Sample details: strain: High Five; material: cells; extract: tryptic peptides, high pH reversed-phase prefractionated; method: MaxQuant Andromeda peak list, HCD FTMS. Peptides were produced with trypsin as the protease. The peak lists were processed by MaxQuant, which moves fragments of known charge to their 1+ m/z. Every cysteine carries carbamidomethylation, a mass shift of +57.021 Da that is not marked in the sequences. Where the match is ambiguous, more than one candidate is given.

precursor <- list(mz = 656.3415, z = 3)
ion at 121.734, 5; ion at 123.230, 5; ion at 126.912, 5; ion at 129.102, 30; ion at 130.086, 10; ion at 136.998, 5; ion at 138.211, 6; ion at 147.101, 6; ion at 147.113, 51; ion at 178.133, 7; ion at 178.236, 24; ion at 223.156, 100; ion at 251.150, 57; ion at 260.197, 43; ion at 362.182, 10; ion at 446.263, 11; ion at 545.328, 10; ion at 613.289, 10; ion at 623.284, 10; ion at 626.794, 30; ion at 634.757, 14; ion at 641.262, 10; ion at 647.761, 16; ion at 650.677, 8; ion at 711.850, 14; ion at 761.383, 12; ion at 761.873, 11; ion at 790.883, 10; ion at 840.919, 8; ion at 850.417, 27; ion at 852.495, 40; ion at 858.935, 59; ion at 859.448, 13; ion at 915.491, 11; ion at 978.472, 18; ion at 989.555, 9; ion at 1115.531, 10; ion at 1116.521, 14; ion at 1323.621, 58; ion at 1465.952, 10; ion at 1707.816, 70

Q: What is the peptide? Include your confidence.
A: HIENELNQHHAVVGEIK
How sure: firm

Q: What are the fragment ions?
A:
y1	147.113
y2	260.197
y4	446.263
y5	545.328
y8	852.495
y9	989.555
y15^2+	858.935
y16^2+	915.491
b2	251.150
b5	623.284
b7	850.417
b8	978.472
b9	1115.531
b10^2+	626.794
b11	1323.621
b12^2+	711.850
b13^2+	761.383
b15	1707.816
y1-H2O	129.102
y1-NH3	130.086
b3-H2O	362.182
a2	223.156
precursor-NH3^3+	650.677

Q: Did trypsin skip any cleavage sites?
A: The peptide contains none.

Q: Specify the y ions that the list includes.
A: y1, y2, y4, y5, y8, y9, y15 and y16.